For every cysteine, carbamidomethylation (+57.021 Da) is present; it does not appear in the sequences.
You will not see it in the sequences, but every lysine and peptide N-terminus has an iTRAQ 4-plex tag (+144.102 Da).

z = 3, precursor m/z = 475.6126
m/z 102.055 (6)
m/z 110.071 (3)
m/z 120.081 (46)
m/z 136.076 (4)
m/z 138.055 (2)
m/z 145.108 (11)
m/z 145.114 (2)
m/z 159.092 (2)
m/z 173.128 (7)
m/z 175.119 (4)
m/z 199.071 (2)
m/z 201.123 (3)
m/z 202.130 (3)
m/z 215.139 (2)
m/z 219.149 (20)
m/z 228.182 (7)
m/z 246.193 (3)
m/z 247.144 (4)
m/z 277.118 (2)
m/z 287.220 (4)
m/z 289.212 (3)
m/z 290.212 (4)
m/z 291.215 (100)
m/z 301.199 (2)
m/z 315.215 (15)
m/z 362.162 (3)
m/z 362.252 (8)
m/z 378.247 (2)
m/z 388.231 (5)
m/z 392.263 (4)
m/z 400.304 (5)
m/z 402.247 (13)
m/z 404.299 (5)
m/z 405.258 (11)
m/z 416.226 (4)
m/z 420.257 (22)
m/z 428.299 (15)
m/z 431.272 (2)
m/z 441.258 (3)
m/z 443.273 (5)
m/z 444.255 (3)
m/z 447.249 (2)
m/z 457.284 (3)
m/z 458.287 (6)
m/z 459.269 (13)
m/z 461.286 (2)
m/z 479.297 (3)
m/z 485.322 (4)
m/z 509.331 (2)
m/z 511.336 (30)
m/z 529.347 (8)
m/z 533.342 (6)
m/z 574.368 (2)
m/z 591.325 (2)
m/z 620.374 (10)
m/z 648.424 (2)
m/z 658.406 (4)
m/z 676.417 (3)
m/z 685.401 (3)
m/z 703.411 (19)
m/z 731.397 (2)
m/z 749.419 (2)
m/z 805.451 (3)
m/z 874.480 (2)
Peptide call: GLITFESLEK
Confidence in the match: very high
PTMs: only the fixed ones | Error: -0.5 ppm | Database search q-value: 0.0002 | Protein: Plasminogen receptor (KT) (Plgrkt, Q9D3P8) | Observed mass: 1423.816 Da
Annotated peaks: {"102.06": "imm(E)", "120.08": "imm(F)", "145.11": "tag ion", "173.13": "int. SL-CO", "201.12": "int. SL", "202.13": "b1", "215.14": "int. IT", "277.12": "int. FE", "287.22": "a2", "291.22": "y1", "315.22": "b2", "400.30": "a3", "402.25": "y2-H2O", "420.26": "y2", "428.30": "b3", "511.34": "b4-H2O", "529.35": "b4", "533.34": "y3", "620.37": "y4", "648.42": "a5", "658.41": "b5-H2O", "676.42": "b5", "749.42": "y5", "805.45": "b6", "874.48": "b7-H2O"}

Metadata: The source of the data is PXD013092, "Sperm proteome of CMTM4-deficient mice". The sample is from Mus musculus. Conditions of this sample: material: sperm; itraq mix: Cmtm4 knockout and wild type. Protease: trypsin. The instrument used was Q Exactive.